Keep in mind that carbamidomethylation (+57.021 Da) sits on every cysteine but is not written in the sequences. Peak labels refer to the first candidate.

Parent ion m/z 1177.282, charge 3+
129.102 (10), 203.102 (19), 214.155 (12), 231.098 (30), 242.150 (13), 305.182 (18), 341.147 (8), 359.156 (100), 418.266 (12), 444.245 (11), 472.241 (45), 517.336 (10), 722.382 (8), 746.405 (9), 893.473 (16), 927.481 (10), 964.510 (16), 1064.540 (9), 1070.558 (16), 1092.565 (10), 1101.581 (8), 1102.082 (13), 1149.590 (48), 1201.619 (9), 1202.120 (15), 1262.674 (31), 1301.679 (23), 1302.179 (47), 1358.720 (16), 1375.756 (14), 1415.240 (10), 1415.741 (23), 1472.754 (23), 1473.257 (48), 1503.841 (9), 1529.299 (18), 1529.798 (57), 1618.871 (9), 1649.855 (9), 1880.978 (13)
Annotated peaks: no ion series assigned
Call: no peptide assigned

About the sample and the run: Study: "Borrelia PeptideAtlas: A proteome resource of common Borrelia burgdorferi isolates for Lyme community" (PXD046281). The origin of the sample is Borreliella burgdorferi. Conditions of this sample: run type: fraction series; strain: B31-5A4; extract: total proteome, high pH reversed-phase fractionation; fraction: fraction 8.